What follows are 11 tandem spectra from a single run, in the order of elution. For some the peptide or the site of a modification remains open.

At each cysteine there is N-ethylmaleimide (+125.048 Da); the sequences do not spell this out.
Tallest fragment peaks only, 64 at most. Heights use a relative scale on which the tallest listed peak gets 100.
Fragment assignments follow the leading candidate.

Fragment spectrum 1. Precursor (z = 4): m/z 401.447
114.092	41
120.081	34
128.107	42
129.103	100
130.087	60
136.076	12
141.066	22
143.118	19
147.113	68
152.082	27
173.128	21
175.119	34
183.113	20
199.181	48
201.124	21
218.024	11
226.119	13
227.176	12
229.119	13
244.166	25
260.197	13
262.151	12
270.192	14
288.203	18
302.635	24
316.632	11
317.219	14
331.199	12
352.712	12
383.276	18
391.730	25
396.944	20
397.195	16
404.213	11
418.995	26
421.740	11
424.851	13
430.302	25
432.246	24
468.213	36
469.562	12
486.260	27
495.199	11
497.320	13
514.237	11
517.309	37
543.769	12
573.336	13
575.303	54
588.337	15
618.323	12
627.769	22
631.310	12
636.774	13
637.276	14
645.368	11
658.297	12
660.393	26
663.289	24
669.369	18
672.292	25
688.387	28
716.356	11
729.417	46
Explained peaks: 147.11 -> y1 | 260.20 -> y2 | 421.74 -> y7 2+ | 486.26 -> y8 2+ | 495.20 -> b3 | 316.63 -> b4 2+ | 636.77 -> b9 2+ | 424.85 -> b9 3+ | 672.29 -> b10 2+ | 129.10 -> y1-H2O | 130.09 -> y1-NH3 | 627.77 -> b9-H2O 2+ | 663.29 -> b10-H2O 2+ | 152.08 -> a1 | 396.94 -> p-H2O 4+ | 397.20 -> p-H2O 4+ 13C | 637.28 -> b9 2+ 13C
Putative peptide: (ac)-HWEHEERPEAIK
Reliability: probable, 85%
Monoisotopic mass: 1601.7587 Da
Intensity explained: 32%
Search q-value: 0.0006
Precursor neutral mass: 1601.759 Da
Residues the ladder does not order: H1-E3, E6-E9

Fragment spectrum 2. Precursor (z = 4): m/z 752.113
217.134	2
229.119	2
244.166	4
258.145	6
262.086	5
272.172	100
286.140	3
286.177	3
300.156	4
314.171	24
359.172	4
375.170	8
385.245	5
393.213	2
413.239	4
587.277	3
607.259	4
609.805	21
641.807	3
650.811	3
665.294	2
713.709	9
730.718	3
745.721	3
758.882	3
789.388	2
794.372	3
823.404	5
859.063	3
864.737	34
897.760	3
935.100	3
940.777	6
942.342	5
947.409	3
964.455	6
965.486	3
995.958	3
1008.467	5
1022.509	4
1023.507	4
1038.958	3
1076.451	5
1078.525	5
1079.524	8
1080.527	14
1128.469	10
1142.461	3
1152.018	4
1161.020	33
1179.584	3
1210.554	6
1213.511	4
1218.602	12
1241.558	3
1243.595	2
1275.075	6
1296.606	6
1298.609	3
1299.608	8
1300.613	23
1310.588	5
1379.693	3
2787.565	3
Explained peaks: 272.17 -> y2 | 947.41 -> y8 | 1076.45 -> y9 | 1213.51 -> y10 | 607.26 -> y10 2+ | 1296.61 -> y22 2+ | 864.74 -> y22 3+ | 897.76 -> y23 3+ | 940.78 -> y24 3+ | 964.46 -> y25 3+ | 314.17 -> b3 | 413.24 -> b4 | 1243.60 -> b22-H2O 2+ | 1300.61 -> b23-H2O 2+ | 286.18 -> a3 | 385.25 -> a4 | 229.12 -> internal EV | 300.16 -> internal AEV | 359.17 -> internal PFN
Putative peptide: IAEVPFNSTNKYQVSIHETEDTNDPR at M+1
Reliability: probable, 85%
Monoisotopic mass: 3003.4210 Da
Intensity explained: 49%
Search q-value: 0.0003
Precursor neutral mass: 3004.423 Da (M+1 peak)
Residues the ladder does not order: P5-I16, T19-D24, P25-R26

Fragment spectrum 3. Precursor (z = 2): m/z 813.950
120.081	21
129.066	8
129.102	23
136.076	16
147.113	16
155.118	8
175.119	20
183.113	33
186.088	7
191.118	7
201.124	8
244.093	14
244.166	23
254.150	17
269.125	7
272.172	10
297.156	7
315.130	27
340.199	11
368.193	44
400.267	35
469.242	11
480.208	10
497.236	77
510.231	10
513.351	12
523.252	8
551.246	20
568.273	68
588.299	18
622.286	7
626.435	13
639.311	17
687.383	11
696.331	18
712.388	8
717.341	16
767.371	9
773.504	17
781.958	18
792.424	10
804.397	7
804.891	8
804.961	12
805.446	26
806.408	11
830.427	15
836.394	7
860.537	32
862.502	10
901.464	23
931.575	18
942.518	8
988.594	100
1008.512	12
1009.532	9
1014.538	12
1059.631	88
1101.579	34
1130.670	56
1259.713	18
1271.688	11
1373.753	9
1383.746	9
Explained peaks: 147.11 -> y1 | 244.17 -> y2 | 400.27 -> y3 | 513.35 -> y4 | 626.44 -> y5 | 773.50 -> y6 | 860.54 -> y7 | 931.58 -> y8 | 988.59 -> y9 | 1059.63 -> y10 | 1130.67 -> y11 | 1259.71 -> y12 | 1373.75 -> y13 | 687.38 -> y13 2+ | 183.11 -> b2 | 254.15 -> b3 | 368.19 -> b4 | 497.24 -> b5 | 568.27 -> b6 | 639.31 -> b7 | 696.33 -> b8 | 767.37 -> b9 | 1383.75 -> b14 | 129.10 -> y1-H2O | 480.21 -> b5-NH3 | 551.25 -> b6-NH3 | 622.29 -> b7-NH3 | 836.39 -> b10-H2O | 155.12 -> a2 | 340.20 -> a4 | 469.24 -> a5 | 805.45 -> p-NH3 2+ | 129.07 -> internal GA | 186.09 -> internal AN | 244.09 -> internal NE | 315.13 -> internal ANE | 120.08 -> F immonium
Putative peptide: (+26)-VGANEAAGASFLIRPK
Reliability: probable, 90%
Monoisotopic mass: 1625.8889 Da
Intensity explained: 74%
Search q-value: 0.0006
Precursor neutral mass: 1625.885 Da
Residues the ladder does not order: V1-G2

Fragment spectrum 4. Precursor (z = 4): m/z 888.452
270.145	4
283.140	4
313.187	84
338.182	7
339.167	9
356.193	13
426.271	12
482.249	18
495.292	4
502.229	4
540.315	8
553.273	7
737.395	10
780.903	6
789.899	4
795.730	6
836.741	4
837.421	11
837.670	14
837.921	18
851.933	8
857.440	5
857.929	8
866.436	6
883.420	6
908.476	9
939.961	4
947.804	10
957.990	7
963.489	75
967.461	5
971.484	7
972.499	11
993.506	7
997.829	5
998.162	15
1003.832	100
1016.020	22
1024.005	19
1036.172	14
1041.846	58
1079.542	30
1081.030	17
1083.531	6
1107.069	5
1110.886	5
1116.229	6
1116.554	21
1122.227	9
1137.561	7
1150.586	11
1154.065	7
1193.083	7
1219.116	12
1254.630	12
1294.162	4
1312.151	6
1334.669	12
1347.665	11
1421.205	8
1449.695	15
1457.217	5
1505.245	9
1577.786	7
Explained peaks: 338.18 -> y2 | 553.27 -> y4 | 737.40 -> y6 | 866.44 -> y7 | 963.49 -> y8 | 482.25 -> y8 2+ | 1334.67 -> y12 | 1449.70 -> y13 | 1577.79 -> y14 | 857.93 -> y15 2+ | 957.99 -> y17 2+ | 993.51 -> y18 2+ | 1107.07 -> y20 2+ | 1150.59 -> y21 2+ | 1219.12 -> y22 2+ | 1254.63 -> y23 2+ | 1312.15 -> y24 2+ | 1347.67 -> y25 2+ | 1421.21 -> y26 2+ | 947.80 -> y26 3+ | 971.48 -> y27 3+ | 1505.25 -> y28 2+ | 1003.83 -> y28 3+ | 1041.85 -> y29 3+ | 1079.54 -> y30 3+ | 1122.23 -> y31 3+ | 313.19 -> b3 | 426.27 -> b4 | 540.32 -> b5 | 283.14 -> internal NPA | 356.19 -> internal QIN | 502.23 -> internal PAFAD
Putative peptide: AIQINPAFADAHSNLASIHKDSGNIPEAIQSYR at M+2
Reliability: secure, 98%
Monoisotopic mass: 3547.7808 Da
Intensity explained: 67%
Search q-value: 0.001
Source protein: UDP-N-acetylglucosamine--peptide N-acetylglucosaminyltransferase 110 kDa subunit (sxc, Q7KJA9)
Location: 450-482
Precursor neutral mass: 3549.779 Da (M+2 peak)
Residues the ladder does not order: A1-I2, N14-L15, S17-I18, S22-I25, A28-I29, Q30-S31, Y32-R33

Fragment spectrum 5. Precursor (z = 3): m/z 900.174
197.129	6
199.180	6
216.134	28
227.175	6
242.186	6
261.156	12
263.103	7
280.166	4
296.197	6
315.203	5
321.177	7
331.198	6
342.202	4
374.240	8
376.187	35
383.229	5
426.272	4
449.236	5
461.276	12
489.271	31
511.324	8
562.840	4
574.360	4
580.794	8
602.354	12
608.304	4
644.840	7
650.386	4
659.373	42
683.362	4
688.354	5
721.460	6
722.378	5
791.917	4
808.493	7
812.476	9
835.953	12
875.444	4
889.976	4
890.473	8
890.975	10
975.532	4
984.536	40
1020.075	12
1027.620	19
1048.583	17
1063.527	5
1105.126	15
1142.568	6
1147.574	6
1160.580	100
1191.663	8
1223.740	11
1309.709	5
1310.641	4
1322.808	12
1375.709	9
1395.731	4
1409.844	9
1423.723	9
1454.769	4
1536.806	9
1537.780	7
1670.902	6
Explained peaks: 321.18 -> y3 | 449.24 -> y4 | 659.37 -> y6 | 875.44 -> y8 | 1063.53 -> y10 | 1160.58 -> y11 | 580.79 -> y11 2+ | 644.84 -> y12 2+ | 1375.71 -> y13 | 688.35 -> y13 2+ | 1670.90 -> y16 | 835.95 -> y16 2+ | 984.54 -> y19 2+ | 1048.58 -> y20 2+ | 1105.13 -> y21 2+ | 812.48 -> y23 3+ | 263.10 -> b2 | 376.19 -> b3 | 489.27 -> b4 | 602.35 -> b5 | 1027.62 -> b9 | 562.84 -> b10 2+ | 1223.74 -> b11 | 1322.81 -> b12 | 1409.84 -> b13 | 1020.08 -> b19 2+ | 216.13 -> y2-H2O | 1142.57 -> y11-H2O | 975.53 -> y19-H2O 2+ | 461.28 -> a4 | 574.36 -> a5 | 197.13 -> internal VP | 199.18 -> internal LI-CO | 227.18 -> internal LI | 242.19 -> internal IK | 296.20 -> internal VPV | 315.20 -> internal VSK | 342.20 -> internal DLI | 383.23 -> internal PVVS | 426.27 -> internal KPTV | 511.32 -> internal PVVSK
Putative peptide: FDLIIKPTVPVVSKPSTTDPIQSSK at M+1
Reliability: secure, 99%
Monoisotopic mass: 2696.5000 Da
Intensity explained: 80%
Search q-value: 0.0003
Source protein: Nuclear pore complex protein Nup153 (Nup153, Q9VXE6)
Location: 780-804
Precursor neutral mass: 2697.500 Da (M+1 peak)
Residues the ladder does not order: F1-D2, P7-V9, S16-T17, T18-D19, P20-I21, S23-K25

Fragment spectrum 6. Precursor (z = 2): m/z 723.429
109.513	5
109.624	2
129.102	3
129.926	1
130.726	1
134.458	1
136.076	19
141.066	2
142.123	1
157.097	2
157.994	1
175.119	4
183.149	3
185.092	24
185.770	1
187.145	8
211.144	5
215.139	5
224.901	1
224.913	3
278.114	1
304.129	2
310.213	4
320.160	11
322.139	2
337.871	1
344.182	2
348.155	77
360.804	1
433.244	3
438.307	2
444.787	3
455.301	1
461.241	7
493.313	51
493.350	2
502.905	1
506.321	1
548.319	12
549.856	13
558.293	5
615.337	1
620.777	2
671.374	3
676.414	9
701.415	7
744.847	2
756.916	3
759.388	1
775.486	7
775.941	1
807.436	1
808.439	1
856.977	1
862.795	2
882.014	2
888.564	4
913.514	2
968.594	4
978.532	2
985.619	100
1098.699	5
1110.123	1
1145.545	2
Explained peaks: 175.12 -> y1 | 548.32 -> y4 | 676.41 -> y5 | 775.49 -> y6 | 888.56 -> y7 | 444.79 -> y7 2+ | 985.62 -> y8 | 493.31 -> y8 2+ | 1098.70 -> y9 | 549.86 -> y9 2+ | 185.09 -> b2 | 348.16 -> b3 | 461.24 -> b4 | 558.29 -> b5 | 671.37 -> b6 | 968.59 -> y8-NH3 | 157.10 -> a2 | 320.16 -> a3 | 433.24 -> a4 | 183.15 -> internal LP-CO | 211.14 -> internal LP | 310.21 -> internal PLV | 438.31 -> internal PLVK | 136.08 -> Y immonium
Putative peptide: (+26)-TGYLPLVKPYLR
Reliability: probable, 85%
Monoisotopic mass: 1444.8442 Da
Intensity explained: 82%
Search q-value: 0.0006
Source protein: Clathrin heavy chain (Chc, P29742)
Location: 1443-1454
Precursor neutral mass: 1444.843 Da
Residues the ladder does not order: T1-G2, P9-L11

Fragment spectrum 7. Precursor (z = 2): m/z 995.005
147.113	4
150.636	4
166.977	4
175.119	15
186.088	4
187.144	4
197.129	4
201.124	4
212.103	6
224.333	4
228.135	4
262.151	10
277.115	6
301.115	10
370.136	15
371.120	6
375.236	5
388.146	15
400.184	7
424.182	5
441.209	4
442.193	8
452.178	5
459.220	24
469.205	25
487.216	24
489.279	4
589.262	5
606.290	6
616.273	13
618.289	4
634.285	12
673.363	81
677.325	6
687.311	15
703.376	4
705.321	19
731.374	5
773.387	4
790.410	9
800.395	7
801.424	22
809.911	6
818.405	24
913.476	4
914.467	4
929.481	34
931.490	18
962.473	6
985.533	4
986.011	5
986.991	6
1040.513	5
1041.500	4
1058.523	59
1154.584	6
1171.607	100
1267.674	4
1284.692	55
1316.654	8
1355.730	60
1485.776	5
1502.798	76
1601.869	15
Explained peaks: 175.12 -> y1 | 262.15 -> y2 | 375.24 -> y3 | 489.28 -> y4 | 673.36 -> y6 | 801.42 -> y7 | 929.48 -> y8 | 1058.52 -> y9 | 1171.61 -> y10 | 1284.69 -> y11 | 1355.73 -> y12 | 1502.80 -> y13 | 1601.87 -> y14 | 388.15 -> b4 | 487.22 -> b5 | 634.29 -> b6 | 705.32 -> b7 | 818.41 -> b8 | 931.49 -> b9 | 1316.65 -> b12 | 1040.51 -> y9-H2O | 1041.50 -> y9-NH3 | 1154.58 -> y10-NH3 | 1267.67 -> y11-NH3 | 1485.78 -> y13-NH3 | 370.14 -> b4-H2O | 371.12 -> b4-NH3 | 469.21 -> b5-H2O | 616.27 -> b6-H2O | 687.31 -> b7-H2O | 800.40 -> b8-H2O | 913.48 -> b9-H2O | 914.47 -> b9-NH3 | 459.22 -> a5 | 606.29 -> a6 | 677.33 -> a7 | 790.41 -> a8 | 186.09 -> internal GQ | 201.12 -> internal LS | 228.14 -> internal QV | 301.12 -> internal N(deam)GQ | 400.18 -> internal N(deam)GQV | 441.21 -> internal QQPS
Putative peptide: SN(deam)GQVFAILEQQPSNLSR
Reliability: probable, 95%
Monoisotopic mass: 1987.9963 Da
Intensity explained: 89%
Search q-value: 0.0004
Source protein: Toutatis, isoform E (tou, A8DYA3)
Location: 994-1011
Precursor neutral mass: 1987.995 Da
Residues the ladder does not order: S1-Q4, P13-S14

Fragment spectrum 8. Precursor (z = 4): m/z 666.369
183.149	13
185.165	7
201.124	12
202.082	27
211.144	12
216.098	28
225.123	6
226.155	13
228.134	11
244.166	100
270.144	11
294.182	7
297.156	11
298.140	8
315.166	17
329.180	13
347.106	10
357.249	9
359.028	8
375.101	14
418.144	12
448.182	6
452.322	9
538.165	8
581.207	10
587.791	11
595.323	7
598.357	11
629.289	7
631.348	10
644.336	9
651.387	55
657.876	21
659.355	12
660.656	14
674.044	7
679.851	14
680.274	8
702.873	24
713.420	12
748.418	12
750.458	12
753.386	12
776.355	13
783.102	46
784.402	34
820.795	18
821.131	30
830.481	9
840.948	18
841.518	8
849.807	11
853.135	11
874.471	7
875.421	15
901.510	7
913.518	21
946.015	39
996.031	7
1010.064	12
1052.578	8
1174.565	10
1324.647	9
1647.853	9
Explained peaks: 244.17 -> y2 | 357.25 -> y3 | 713.42 -> y6 | 841.52 -> y7 | 659.36 -> y11 2+ | 702.87 -> y12 2+ | 784.40 -> y13 2+ | 840.95 -> y14 2+ | 946.02 -> y16 2+ | 1010.06 -> y17 2+ | 783.10 -> y20 3+ | 820.80 -> y21 3+ | 849.81 -> y22 3+ | 202.08 -> b2 | 315.17 -> b3 | 226.16 -> y2-H2O | 297.16 -> b3-H2O | 298.14 -> b3-NH3 | 183.15 -> internal PI-CO | 201.12 -> internal SL | 211.14 -> internal PI | 216.10 -> internal SQ | 228.13 -> internal IN | 329.18 -> internal LSQ | 452.32 -> internal IKPI | 821.13 -> y21 3+ 13C
Putative peptide: NSLSQIKPIIYSAEEFKINEIPK at M+1
Reliability: secure, 98%
Monoisotopic mass: 2660.4425 Da
Intensity explained: 56%
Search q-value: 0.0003
Source protein: Polynucleotide 5'-hydroxyl-kinase NOL9 (CG8414, A1ZA92)
Location: 788-810
Precursor neutral mass: 2661.447 Da (M+1 peak)
Residues the ladder does not order: S4-I6, P8-I9, A13-F16, I18-E20, P22-K23

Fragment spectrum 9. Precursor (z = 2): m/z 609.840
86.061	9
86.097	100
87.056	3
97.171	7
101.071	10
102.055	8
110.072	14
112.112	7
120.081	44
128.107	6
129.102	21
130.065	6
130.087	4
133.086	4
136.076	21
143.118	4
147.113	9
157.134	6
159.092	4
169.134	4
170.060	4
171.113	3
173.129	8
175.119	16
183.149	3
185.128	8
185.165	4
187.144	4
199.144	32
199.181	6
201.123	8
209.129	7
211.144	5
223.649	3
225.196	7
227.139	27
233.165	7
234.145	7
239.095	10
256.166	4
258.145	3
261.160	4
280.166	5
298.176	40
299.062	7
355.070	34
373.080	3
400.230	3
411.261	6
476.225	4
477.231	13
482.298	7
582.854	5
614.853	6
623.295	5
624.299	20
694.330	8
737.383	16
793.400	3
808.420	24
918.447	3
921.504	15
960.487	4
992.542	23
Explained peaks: 147.11 -> y1 | 234.15 -> y2 | 477.23 -> y5 | 624.30 -> y6 | 737.38 -> y7 | 808.42 -> y8 | 921.50 -> y9 | 992.54 -> y10 | 227.14 -> b2 | 298.18 -> b3 | 411.26 -> b4 | 482.30 -> b5 | 129.10 -> y1-H2O | 130.09 -> y1-NH3 | 209.13 -> b2-H2O | 280.17 -> b3-H2O | 86.06 -> a1 | 199.14 -> a2 | 157.13 -> internal LA-CO | 185.13 -> internal LA | 233.17 -> internal LF-CO | 256.17 -> internal ALA | 261.16 -> internal LF | 86.10 -> L/I immonium | 102.06 -> E immonium | 120.08 -> F immonium
Putative peptide: (ac)-ALALALFGGESK
Reliability: favoured, 80%
Precursor neutral mass: 1217.665 Da

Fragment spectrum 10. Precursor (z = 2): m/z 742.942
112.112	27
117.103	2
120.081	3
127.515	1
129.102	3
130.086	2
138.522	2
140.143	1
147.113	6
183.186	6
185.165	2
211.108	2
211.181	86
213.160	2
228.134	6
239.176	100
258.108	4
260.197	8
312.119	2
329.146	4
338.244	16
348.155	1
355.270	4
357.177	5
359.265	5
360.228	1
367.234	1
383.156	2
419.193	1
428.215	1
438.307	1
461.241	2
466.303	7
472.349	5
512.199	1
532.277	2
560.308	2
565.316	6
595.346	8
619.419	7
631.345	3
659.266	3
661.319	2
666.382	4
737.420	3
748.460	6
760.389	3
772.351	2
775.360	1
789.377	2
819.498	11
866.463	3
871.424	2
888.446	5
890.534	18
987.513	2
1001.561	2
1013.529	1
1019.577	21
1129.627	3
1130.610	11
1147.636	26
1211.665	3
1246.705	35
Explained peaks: 147.11 -> y1 | 260.20 -> y2 | 359.27 -> y3 | 472.35 -> y4 | 619.42 -> y5 | 748.46 -> y6 | 819.50 -> y7 | 890.53 -> y8 | 1019.58 -> y9 | 1147.64 -> y10 | 1246.71 -> y11 | 239.18 -> b2 | 338.24 -> b3 | 466.30 -> b4 | 595.35 -> b5 | 666.38 -> b6 | 737.42 -> b7 | 866.46 -> b8 | 1013.53 -> b9 | 129.10 -> y1-H2O | 130.09 -> y1-NH3 | 1001.56 -> y9-H2O | 1129.63 -> y10-H2O | 1130.61 -> y10-NH3 | 565.32 -> y10-H2O 2+ | 211.18 -> a2 | 438.31 -> a4 | 185.17 -> internal LV-CO | 213.16 -> internal LV | 228.13 -> internal VQ | 258.11 -> internal QE | 329.15 -> internal QEA | 348.16 -> internal AEF | 357.18 -> internal VQE | 360.23 -> internal FLV | 419.19 -> internal AAEF | 428.22 -> internal VQEA | 461.24 -> internal AEFL | 120.08 -> F immonium
Putative peptide: (+26)-VLVQEAAEFLVLK
Reliability: probable, 85%
Monoisotopic mass: 1483.8650 Da
Intensity explained: 84%
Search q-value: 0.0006
Source protein: Protein clueless (clu, A1ZAB5)
Location: 845-857
Precursor neutral mass: 1483.869 Da
Residues the ladder does not order: V1-L2

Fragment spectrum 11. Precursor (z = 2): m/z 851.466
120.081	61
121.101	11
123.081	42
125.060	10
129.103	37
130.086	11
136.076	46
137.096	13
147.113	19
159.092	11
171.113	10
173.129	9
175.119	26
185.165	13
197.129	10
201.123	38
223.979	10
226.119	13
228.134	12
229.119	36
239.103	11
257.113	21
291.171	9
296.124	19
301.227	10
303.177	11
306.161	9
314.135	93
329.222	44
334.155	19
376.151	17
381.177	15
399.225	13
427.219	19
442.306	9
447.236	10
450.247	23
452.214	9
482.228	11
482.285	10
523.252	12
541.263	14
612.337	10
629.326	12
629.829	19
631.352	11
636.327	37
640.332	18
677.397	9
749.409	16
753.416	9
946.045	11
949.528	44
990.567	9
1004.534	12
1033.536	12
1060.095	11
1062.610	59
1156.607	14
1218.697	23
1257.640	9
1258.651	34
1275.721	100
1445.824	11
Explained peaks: 175.12 -> y1 | 303.18 -> y2 | 450.25 -> y3 | 636.33 -> y4 | 749.41 -> y5 | 949.53 -> y7 | 1062.61 -> y8 | 1218.70 -> y10 | 1275.72 -> y11 | 1445.82 -> y13 | 257.11 -> b2 | 314.14 -> b3 | 427.22 -> b4 | 541.26 -> b6 | 640.33 -> b7 | 753.42 -> b8 | 239.10 -> b2-H2O | 296.12 -> b3-H2O | 523.25 -> b6-H2O | 229.12 -> a2 | 399.23 -> a4 | 612.34 -> a7 | 171.11 -> internal GI | 173.13 -> internal IS-CO | 201.12 -> internal IS | 228.13 -> internal GIG | 306.16 -> internal WF-CO | 334.16 -> internal WF | 447.24 -> internal LWF | 120.08 -> F immonium | 159.09 -> W immonium
Putative peptide: (ac)-DVGIGGVISLLWFQR
Reliability: uncertain, 60%
Precursor neutral mass: 1700.917 Da

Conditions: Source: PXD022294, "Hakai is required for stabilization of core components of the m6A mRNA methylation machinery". Species: Drosophila melanogaster. Sample details: strain: S2R+; material: cells; genotype: control knockdown (lacZ dsRNA). Peptides were produced with trypsin as the protease. The measurements used Q Exactive Plus as the mass spectrometer and HCD for fragmentation.